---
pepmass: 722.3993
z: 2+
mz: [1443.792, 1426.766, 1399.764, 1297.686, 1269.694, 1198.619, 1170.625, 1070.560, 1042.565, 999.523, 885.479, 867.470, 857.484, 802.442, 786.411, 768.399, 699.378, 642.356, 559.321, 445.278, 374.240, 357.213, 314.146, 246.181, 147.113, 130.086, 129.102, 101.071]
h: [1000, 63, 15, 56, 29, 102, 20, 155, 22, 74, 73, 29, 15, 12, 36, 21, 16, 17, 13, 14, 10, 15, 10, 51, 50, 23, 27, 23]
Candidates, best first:
1) [+26.0157]-RGTTSLGSVNAQVK - 60%
Interpreted peaks: 101.071 -> immonium Q, 129.102 -> y1-H2O, 130.086 -> y1-NH3, 147.113 -> y1, 246.181 -> y2, 314.146 -> internal-NAQ, 357.213 -> y3-NH3, 374.240 -> y3, 445.278 -> y4, 559.321 -> y5, 642.356 -> b6, 699.378 -> b7, 768.399 -> b8-H2O, 786.411 -> b8, 802.442 -> y8, 857.484 -> a9, 867.470 -> b9-H2O, 885.479 -> b9, 999.523 -> b10, 1042.565 -> a11, 1070.560 -> b11, 1170.625 -> a12, 1198.619 -> b12, 1269.694 -> a13, 1297.686 -> b13, 1443.792 -> precursor

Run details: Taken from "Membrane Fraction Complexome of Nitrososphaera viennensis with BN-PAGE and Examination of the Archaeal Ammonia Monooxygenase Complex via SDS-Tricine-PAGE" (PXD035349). Species sampled: Nitrososphaera viennensis EN76. Conditions of this sample: strain: EN76; material: membrane fraction; medium: freshwater medium with ammonium chloride and pyruvate; setting: continuous bioreactor culture; extract: n-dodecyl-beta-D-maltoside solubilised membrane proteins, gel bands. The peptides result from digestion with trypsin. For these measurements the instrument was Q Exactive HF. These are deconvoluted peaks, so an ion of higher charge, the precursor included, can appear at its 1+ m/z.